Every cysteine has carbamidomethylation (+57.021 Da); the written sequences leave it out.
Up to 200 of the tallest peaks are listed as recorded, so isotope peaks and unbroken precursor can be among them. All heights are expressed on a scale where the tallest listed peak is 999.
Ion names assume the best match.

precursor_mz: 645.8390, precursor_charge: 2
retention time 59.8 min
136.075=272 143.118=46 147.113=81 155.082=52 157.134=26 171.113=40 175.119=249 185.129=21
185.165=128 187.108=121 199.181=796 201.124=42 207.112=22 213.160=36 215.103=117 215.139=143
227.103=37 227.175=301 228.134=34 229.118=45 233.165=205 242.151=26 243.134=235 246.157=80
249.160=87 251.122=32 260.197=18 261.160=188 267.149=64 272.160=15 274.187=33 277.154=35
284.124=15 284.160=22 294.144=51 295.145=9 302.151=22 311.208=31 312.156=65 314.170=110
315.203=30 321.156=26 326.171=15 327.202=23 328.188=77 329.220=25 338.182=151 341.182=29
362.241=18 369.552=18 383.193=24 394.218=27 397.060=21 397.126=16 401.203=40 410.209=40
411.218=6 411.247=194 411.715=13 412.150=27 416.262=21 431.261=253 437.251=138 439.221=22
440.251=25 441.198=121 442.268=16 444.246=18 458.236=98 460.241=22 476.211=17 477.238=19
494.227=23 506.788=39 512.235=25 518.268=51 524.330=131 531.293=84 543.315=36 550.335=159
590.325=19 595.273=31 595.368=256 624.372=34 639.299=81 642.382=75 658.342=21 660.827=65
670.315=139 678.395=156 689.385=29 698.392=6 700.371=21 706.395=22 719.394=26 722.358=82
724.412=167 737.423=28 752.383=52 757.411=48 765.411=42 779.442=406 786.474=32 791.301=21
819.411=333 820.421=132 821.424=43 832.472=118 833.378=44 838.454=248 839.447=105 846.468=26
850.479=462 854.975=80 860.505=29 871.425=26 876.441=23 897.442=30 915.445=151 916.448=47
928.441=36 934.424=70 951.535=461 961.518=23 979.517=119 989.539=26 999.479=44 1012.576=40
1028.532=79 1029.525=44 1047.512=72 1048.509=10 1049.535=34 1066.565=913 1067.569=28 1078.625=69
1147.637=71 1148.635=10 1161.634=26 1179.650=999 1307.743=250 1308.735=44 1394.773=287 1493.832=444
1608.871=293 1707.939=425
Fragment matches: 175.119: y1 +R, 338.182: y2 +Y, 437.251: y3 +V, 550.335: y4 +L, 678.395: y5 +Q, 779.442: y6 +T, 850.479: y7 +A, 979.517: y8 +E, 590.325: y10^2 +SL, 312.156: b3 +[Gln->pyro-Glu]-QSL, 441.198: b4 +E, 512.235: b5 +A, 321.156: y2-NH3, 832.472: y7-H2O, 961.518: y8-H2O, 1161.634: y10-H2O, 294.144: b3-H2O, 494.227: b5-H2O, 595.273: b6-H2O, 284.160: a3, 314.170: LEA internal, 401.203: SLEA internal, 442.268: TQLV internal, 136.075: imm Y, 295.145: b3-H2O+i
Possible identities:
* [Gln->pyro-Glu]-QSLEATQLVYR - 90%
* [Gln->pyro-Glu]-QLSEATQLVYR - 10%
Two adjacent residues could be the other way round.
Mass error: +1.5 ppm
Share of listed intensity explained: 19%
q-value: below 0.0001
Protein: ATPase (FUT82_06440, A0A0B7GUZ4)
Position in protein: 259-269
Measured neutral mass: 1289.663 Da
Apparently also in the isolation window: IIVDVSKLDLNEALHVR (3+), giving 227.175: b2, 274.187: y2, 411.247: y3, 524.330: y4, 595.368: y5, 724.412: y6, 838.454: y7, 951.535: y8, 1066.565: y9, 1179.650: y10, 1307.743: y11, 1394.773: y12, 1608.871: y14, 1707.939: y15

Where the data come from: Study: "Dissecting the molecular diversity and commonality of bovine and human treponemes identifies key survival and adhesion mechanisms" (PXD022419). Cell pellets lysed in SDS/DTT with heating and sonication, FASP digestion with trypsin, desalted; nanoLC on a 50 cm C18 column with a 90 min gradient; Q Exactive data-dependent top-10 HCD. Conditions of this sample: organism: Treponema phagedenis; material: cell pellet. The sample was digested using trypsin. Spectrometer: Q Exactive.